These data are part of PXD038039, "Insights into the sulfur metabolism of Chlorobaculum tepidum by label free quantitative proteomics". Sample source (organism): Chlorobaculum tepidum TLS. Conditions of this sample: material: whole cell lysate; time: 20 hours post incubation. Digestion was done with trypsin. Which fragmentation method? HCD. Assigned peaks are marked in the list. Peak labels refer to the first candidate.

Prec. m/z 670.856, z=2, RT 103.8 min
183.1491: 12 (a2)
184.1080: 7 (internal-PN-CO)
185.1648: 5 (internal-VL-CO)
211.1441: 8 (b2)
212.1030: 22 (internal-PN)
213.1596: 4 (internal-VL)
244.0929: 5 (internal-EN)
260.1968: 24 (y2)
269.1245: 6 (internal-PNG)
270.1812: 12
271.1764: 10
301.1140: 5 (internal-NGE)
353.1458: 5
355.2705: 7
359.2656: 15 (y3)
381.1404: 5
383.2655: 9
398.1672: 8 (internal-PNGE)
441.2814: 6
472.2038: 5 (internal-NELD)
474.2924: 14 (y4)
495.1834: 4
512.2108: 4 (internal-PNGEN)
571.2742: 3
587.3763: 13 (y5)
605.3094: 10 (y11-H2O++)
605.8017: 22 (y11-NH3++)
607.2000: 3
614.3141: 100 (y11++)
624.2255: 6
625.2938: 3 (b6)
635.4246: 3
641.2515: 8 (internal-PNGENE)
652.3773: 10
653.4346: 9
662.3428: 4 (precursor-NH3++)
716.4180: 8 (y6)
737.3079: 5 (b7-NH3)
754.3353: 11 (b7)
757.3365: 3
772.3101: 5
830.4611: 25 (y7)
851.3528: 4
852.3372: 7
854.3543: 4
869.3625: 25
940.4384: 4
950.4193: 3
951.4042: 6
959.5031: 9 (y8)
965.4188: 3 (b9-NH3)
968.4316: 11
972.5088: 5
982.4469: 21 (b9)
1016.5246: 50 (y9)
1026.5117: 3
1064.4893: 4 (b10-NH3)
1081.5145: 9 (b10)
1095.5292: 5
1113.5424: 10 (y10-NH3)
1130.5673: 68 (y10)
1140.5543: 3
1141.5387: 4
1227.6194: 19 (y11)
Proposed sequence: IPNGENELDVLK
Confidence: 99%
Bonds covered: 10 of 11
Source protein: DUF4295 domain-containing protein (CT1041, Q8KDK6)
Residues: 44-55
Taxon: Chlorobaculum tepidum
Order not shown by the fragments: L11-K12